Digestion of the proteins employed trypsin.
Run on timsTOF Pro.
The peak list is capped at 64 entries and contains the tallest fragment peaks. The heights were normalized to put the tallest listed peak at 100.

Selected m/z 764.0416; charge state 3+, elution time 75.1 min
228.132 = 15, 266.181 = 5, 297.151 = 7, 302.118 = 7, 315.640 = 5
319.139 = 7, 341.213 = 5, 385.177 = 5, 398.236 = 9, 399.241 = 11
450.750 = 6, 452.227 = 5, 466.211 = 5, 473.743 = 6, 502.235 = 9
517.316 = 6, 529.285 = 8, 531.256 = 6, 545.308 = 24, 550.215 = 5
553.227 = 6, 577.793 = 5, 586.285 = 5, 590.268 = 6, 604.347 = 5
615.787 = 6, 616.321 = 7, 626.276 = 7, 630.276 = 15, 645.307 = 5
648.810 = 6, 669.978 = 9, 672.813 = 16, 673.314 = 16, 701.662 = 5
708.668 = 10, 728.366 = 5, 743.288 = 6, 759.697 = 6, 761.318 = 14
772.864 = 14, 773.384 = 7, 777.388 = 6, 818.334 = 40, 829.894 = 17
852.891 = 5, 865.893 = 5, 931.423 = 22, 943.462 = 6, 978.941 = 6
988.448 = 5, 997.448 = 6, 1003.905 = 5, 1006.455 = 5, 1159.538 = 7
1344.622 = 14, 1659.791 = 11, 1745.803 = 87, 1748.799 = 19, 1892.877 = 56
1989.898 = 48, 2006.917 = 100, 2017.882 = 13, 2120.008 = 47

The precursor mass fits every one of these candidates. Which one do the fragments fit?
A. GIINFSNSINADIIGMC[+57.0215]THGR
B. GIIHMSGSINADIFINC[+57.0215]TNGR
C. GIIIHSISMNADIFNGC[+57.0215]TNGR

Choice A, GIINFSNSINADIIGMC[+57.0215]THGR. Totals of matched b and y ions: 18 for A, 2 for B and 2 for C.

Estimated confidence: high, 99%
Matched peaks: 228.132 (int(IN)); 266.181 (b3-H2O); 315.640 (y5^2); 398.236 (b4); 452.227 (y4-H2O); 466.211 (y8^2); 517.316 (a5); 545.308 (b5); 615.787 (y11^2); 630.276 (y5); 672.813 (y12^2); 673.314 (y12^2 M+1); 728.366 (b7-H2O); 761.318 (y6); 772.864 (y14^2); 818.334 (y7); 829.894 (y15^2); 931.423 (y8); 1159.538 (y10); 1344.622 (y12); 1745.803 (y16); 1892.877 (y17); 1989.898 (y18-NH3); 2006.917 (y18); 2120.008 (y19)